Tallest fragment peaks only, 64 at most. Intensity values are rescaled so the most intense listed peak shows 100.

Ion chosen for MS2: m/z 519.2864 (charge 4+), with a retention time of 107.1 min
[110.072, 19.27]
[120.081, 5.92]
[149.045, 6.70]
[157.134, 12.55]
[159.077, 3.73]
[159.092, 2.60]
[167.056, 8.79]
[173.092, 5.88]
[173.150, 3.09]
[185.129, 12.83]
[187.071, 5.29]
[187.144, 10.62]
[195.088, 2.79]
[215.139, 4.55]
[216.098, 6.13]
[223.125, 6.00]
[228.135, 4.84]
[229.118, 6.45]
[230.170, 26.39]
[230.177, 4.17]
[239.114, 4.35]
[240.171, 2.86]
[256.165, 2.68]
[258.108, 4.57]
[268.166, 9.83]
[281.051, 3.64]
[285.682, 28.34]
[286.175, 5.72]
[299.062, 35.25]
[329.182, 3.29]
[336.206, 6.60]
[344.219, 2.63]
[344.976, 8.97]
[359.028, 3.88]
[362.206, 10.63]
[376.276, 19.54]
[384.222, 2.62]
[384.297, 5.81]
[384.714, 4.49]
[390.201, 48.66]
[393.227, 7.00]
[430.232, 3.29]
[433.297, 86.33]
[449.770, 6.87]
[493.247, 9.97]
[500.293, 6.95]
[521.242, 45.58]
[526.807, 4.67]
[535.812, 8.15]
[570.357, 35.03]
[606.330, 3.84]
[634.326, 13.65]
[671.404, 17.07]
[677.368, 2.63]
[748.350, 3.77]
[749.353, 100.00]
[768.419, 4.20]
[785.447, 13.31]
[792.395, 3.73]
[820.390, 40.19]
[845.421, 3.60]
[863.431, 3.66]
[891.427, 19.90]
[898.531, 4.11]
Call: (+229.16)-C(+57.02)MLDAALATLNTHGK(+229.16)
Assignment confidence: very high, 99%
Alternative assignments: none
Modifications: a TMT 6/10/11-plex tag on the N-terminus, carbamidomethylation on C1 and a TMT 6/10/11-plex tag on K15 | Chemical formula: C83[13C]8H154N22[15N]2O26S2 | Intensity explained: 87% | Bond coverage: 14 of 14 | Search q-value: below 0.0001 | Protein match: Stalled ribosome sensor GCN1 (GCN1, Q92616) | Position in protein: 1275-1289 | Taxon: Homo sapiens | Observed mass: 2073.116 Da
Assignments: y1 376.276; y2 433.297; y3 570.357; y3^2+ 285.682; y4 671.404; y4^2+ 336.206; y5 785.447; y5^2+ 393.227; y6 898.531; y6^2+ 449.770; y7^2+ 500.293; y8^2+ 535.812; b1 390.201; b2 521.242; b3 634.326; b4 749.353; b5 820.390; b6 891.427; y5-NH3 768.419; y5-H2O^2+ 384.222; y5-NH3^2+ 384.714; y8-H2O^2+ 526.807; a1 362.206; a2 493.247; a3 606.330; a5 792.395; a6 863.431; internal AL-CO 157.134; internal DA-CO 159.077; internal AT 173.092; internal AL 185.129; internal DA 187.071; internal TL-CO 187.144; internal HG 195.088; internal TL 215.139; internal NT 216.098; internal LN 228.135; internal LD 229.118; internal TH 239.114; internal AAL 256.165; internal DAA 258.108; internal LAT-H2O 268.166; internal LAT 286.175; internal TLN 329.182; internal TLNT 430.232; imm H 110.072; tag ion 230.170

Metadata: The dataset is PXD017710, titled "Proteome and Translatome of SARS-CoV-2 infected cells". Sampled organism(s): Homo sapiens. Sample conditions: run type: fraction series; material: cells; fraction: 7. Digestion protease: trypsin. The spectra come from Q Exactive HF, and fragmentation was by HCD.